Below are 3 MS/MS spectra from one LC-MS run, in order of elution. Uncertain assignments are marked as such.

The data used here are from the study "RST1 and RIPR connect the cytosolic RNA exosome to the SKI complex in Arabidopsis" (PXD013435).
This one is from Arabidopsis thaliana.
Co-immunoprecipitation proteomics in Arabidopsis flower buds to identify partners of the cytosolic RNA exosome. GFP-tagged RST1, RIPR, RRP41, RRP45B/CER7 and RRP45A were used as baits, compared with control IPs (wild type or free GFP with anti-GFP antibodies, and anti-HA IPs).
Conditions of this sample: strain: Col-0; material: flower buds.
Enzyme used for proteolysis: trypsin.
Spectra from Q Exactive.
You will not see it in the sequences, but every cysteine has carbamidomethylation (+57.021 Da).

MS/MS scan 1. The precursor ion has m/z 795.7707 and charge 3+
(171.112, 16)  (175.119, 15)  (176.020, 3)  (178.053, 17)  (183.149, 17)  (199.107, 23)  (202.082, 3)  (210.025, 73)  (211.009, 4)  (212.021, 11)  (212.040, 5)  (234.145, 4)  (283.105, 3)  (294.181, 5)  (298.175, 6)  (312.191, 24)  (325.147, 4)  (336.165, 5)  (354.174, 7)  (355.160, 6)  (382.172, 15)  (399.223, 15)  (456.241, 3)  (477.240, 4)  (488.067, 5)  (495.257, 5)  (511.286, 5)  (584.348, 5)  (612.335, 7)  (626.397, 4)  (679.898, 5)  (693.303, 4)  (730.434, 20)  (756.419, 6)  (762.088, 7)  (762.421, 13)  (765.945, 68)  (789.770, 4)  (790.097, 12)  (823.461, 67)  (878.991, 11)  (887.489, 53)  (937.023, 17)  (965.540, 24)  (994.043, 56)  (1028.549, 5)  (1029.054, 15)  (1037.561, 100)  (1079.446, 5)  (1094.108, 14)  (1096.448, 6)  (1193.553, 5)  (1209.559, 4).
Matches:
1. TPISGGVQN(+0.98)ATSAHALPRPALAVR (99%)
Bond coverage: 13 of 23
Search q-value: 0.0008
Assigned peaks:
(171.112, 16)[a2]  (175.119, 15)[y1]  (176.020, 3)[unassigned]  (178.053, 17)[unassigned]  (183.149, 17)[unassigned]  (199.107, 23)[b2]  (202.082, 3)[internal SGG]  (210.025, 73)[unassigned]  (211.009, 4)[unassigned]  (212.021, 11)[unassigned]  (212.040, 5)[unassigned]  (234.145, 4)[unassigned]  (283.105, 3)[unassigned]  (294.181, 5)[b3-18]  (298.175, 6)[internal PIS]  (312.191, 24)[b3]  (325.147, 4)[unassigned]  (336.165, 5)[unassigned]  (354.174, 7)[unassigned]  (355.160, 6)[unassigned]  (382.172, 15)[unassigned]  (399.223, 15)[b4]  (456.241, 3)[b5]  (477.240, 4)[unassigned]  (488.067, 5)[unassigned]  (495.257, 5)[b6-18]  (511.286, 5)[internal PISGGV]  (584.348, 5)[unassigned]  (612.335, 7)[b7]  (626.397, 4)[y6]  (679.898, 5)[y13^2]  (693.303, 4)[unassigned]  (730.434, 20)[y14^2]  (756.419, 6)[unassigned]  (762.088, 7)[y23^3]  (762.421, 13)[y23^3+i]  (765.945, 68)[y15^2]  (789.770, 4)[prec-18^3]  (790.097, 12)[prec-17^3]  (823.461, 67)[y16^2]  (878.991, 11)[unassigned]  (887.489, 53)[y17^2]  (937.023, 17)[y18^2]  (965.540, 24)[y19^2]  (994.043, 56)[y20^2]  (1028.549, 5)[y21-18^2]  (1029.054, 15)[y21-17^2]  (1037.561, 100)[y21^2]  (1079.446, 5)[unassigned]  (1094.108, 14)[y22^2]  (1096.448, 6)[unassigned]  (1193.553, 5)[unassigned]  (1209.559, 4)[unassigned].

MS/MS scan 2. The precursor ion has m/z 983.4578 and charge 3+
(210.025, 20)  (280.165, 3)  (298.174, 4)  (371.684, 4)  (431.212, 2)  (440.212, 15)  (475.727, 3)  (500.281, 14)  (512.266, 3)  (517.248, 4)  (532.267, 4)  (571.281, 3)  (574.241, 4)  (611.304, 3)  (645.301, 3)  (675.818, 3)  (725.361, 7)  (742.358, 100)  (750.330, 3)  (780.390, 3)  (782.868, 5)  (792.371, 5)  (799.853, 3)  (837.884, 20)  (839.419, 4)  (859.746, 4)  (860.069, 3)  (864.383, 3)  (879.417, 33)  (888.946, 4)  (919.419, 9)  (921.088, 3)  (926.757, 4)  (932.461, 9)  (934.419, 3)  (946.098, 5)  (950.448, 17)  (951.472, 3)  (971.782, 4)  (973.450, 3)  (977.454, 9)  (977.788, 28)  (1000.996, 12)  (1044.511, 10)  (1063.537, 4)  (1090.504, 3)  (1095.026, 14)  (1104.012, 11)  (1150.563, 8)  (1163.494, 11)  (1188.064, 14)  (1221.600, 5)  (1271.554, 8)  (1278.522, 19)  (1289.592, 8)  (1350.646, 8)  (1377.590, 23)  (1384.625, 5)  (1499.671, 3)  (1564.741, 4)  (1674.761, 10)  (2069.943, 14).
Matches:
1. LGSNSN(+0.98)GETSHSVIDVEASLAHPQGGGGNR (90%)
2. LGSN(+0.98)SNGETSHSVIDVEASLAHPQGGGGNR (5%)
The site of the modification is ambiguous.
Bond coverage: 19 of 29
Assigned peaks, assuming the first:
(210.025, 20)[unassigned]  (280.165, 3)[unassigned]  (298.174, 4)[unassigned]  (371.684, 4)[y8^2]  (431.212, 2)[unassigned]  (440.212, 15)[y9^2]  (475.727, 3)[y10^2]  (500.281, 14)[unassigned]  (512.266, 3)[unassigned]  (517.248, 4)[y6]  (532.267, 4)[y11^2]  (571.281, 3)[unassigned]  (574.241, 4)[b6]  (611.304, 3)[y13^2]  (645.301, 3)[y7]  (675.818, 3)[y14^2]  (725.361, 7)[y15^2]  (742.358, 100)[y8]  (750.330, 3)[b15^2]  (780.390, 3)[unassigned]  (782.868, 5)[y16^2]  (792.371, 5)[unassigned]  (799.853, 3)[b16^2]  (837.884, 20)[unassigned]  (839.419, 4)[y17^2]  (859.746, 4)[unassigned]  (860.069, 3)[unassigned]  (864.383, 3)[b17^2]  (879.417, 33)[y9]  (888.946, 4)[y18^2]  (919.419, 9)[unassigned]  (921.088, 3)[unassigned]  (926.757, 4)[y28^3]  (932.461, 9)[y19^2]  (934.419, 3)[b19-18^2]  (946.098, 5)[unassigned]  (950.448, 17)[y10]  (951.472, 3)[unassigned]  (971.782, 4)[unassigned]  (973.450, 3)[unassigned]  (977.454, 9)[prec-18^3]  (977.788, 28)[prec-17^3]  (1000.996, 12)[y20^2]  (1044.511, 10)[y21^2]  (1063.537, 4)[y11]  (1090.504, 3)[unassigned]  (1095.026, 14)[y22^2]  (1104.012, 11)[b22^2]  (1150.563, 8)[y12]  (1163.494, 11)[unassigned]  (1188.064, 14)[y24^2]  (1221.600, 5)[y13]  (1271.554, 8)[b13]  (1278.522, 19)[unassigned]  (1289.592, 8)[unassigned]  (1350.646, 8)[y14]  (1377.590, 23)[unassigned]  (1384.625, 5)[b14]  (1499.671, 3)[b15]  (1564.741, 4)[y16]  (1674.761, 10)[unassigned]  (2069.943, 14)[b21].

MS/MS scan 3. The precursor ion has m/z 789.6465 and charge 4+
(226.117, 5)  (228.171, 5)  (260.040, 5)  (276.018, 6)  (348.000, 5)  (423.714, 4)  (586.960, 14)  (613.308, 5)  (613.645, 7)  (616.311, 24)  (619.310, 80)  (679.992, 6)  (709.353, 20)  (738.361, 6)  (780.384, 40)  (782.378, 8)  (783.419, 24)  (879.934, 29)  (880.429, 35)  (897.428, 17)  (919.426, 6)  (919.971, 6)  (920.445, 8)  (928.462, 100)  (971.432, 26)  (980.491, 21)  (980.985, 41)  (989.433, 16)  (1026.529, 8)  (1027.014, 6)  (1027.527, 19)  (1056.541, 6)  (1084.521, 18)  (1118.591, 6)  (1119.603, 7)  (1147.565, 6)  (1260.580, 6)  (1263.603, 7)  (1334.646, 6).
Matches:
1. VISQEESESLPVPPVSGGVDHLNGHNSAAAR as its M+2 isotope (60%)
Assigned peaks:
(226.117, 5)[unassigned]  (228.171, 5)[unassigned]  (260.040, 5)[unassigned]  (276.018, 6)[unassigned]  (348.000, 5)[unassigned]  (423.714, 4)[unassigned]  (586.960, 14)[y18^3]  (613.308, 5)[unassigned]  (613.645, 7)[unassigned]  (616.311, 24)[unassigned]  (619.310, 80)[y19^3]  (679.992, 6)[unassigned]  (709.353, 20)[unassigned]  (738.361, 6)[y15^2]  (780.384, 40)[unassigned]  (782.378, 8)[unassigned]  (783.419, 24)[unassigned]  (879.934, 29)[y18^2]  (880.429, 35)[y18^2+i]  (897.428, 17)[y9]  (919.426, 6)[unassigned]  (919.971, 6)[unassigned]  (920.445, 8)[unassigned]  (928.462, 100)[y19^2]  (971.432, 26)[b9-18]  (980.491, 21)[unassigned]  (980.985, 41)[unassigned]  (989.433, 16)[b9]  (1026.529, 8)[y21^2]  (1027.014, 6)[unassigned]  (1027.527, 19)[unassigned]  (1056.541, 6)[unassigned]  (1084.521, 18)[b10-18]  (1118.591, 6)[unassigned]  (1119.603, 7)[unassigned]  (1147.565, 6)[y11]  (1260.580, 6)[unassigned]  (1263.603, 7)[unassigned]  (1334.646, 6)[unassigned].